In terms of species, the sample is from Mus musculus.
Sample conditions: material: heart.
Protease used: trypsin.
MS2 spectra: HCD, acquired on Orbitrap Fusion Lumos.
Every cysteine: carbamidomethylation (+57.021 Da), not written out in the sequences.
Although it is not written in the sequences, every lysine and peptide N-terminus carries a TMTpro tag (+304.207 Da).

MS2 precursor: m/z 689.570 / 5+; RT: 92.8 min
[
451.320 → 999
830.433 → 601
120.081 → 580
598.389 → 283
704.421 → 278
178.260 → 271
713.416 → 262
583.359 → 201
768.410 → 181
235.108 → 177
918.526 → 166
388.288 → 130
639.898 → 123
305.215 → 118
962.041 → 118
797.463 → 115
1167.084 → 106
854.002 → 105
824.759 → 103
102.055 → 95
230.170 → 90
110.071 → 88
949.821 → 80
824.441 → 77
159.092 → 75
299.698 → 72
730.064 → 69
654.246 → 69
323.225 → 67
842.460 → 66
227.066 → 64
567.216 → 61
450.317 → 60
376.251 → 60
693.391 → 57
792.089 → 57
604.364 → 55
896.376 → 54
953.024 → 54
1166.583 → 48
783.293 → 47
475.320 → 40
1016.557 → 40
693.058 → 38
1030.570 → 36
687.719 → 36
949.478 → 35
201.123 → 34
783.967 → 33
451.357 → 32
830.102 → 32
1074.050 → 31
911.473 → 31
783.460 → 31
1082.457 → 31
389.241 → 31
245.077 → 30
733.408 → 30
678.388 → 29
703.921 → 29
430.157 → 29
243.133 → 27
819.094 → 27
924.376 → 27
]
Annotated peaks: 451.320 y1 +K; 598.389 y2 +F; 299.698 y2++; 713.416 y3 +D; 842.460 y4 +E; 376.251 b1 +A; 475.320 b2 +V; 604.364 b3 +E; 733.408 b4 +E; 583.359 b5++ +K; 639.898 b6++ +I; 704.421 b7++ +E; 797.463 b8++ +W; 854.002 b9++ +L; 918.526 b10++ +E; 962.041 b11++ +S; 1030.570 b12++ +H; 730.064 b13+++ +Q; 768.410 b14+++ +D; 792.089 b15+++ +A; 830.433 b16+++ +D; 949.478 b19+++ +IED; 824.441 y4-H2O; 227.066 int. ED-H2O; 243.133 int. IE; 245.077 int. ED; 430.157 int. QDAD; 102.055 immonium E; 110.071 immonium H; 120.081 immonium F; 159.092 immonium W; 305.215 cleaved tag
Top hit: AVEEKIEWLESHQDADIEDFK (high)
Modifications: only the fixed ones
Monoisotopic mass: 3442.8078 Da
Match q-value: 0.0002
Measured neutral mass: 3442.814 Da
Order not shown by the fragments: none